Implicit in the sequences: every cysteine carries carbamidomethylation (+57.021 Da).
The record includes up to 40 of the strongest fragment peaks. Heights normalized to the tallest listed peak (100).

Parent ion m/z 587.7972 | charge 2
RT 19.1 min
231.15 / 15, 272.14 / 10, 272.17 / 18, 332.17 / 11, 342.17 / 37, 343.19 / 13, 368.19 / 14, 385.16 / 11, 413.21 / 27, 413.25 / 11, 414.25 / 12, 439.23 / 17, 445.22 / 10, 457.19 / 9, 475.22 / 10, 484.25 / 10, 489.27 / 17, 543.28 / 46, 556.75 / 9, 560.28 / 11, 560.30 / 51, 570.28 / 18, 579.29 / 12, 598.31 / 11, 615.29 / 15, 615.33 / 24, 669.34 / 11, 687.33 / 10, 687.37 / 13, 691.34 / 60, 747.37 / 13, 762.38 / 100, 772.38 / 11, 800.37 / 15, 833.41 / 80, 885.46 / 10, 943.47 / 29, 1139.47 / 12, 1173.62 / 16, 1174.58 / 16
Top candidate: AAAQAAMANKVE
Posterior probability: 99%
PTMs: none | Elemental formula: C48H83N15O17S | Calculated monoisotopic mass: 1173.5812 Da | Protein: Pyruvate, phosphate dikinase (CCNA_01538, A0A0H3C7L8) | Location: 885-896 | Order taken from the database: A1-Q4, K10-E12
Ion assignments: 489.27 (y4), 560.30 (y5), 691.34 (y6), 762.38 (y7), 833.41 (y8), 342.17 (b4), 413.21 (b5), 484.25 (b6), 615.29 (b7), 800.37 (b9), 543.28 (y5-NH3), 943.47 (y9-H2O), 772.38 (a9), 579.29 (prec-NH3^2), 1174.58 (prec), 445.22 (int. MANK)

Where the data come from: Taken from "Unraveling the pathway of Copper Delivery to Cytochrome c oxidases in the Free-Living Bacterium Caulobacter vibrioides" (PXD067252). Taxonomy: Caulobacter vibrioides NA1000. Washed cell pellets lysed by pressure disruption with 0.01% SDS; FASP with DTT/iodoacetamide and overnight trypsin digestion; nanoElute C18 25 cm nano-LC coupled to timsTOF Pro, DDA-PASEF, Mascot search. Recorded for this sample: strain: NA1000; material: whole cells. Proteolytic enzyme: trypsin. Analysis was carried out on timsTOF Pro.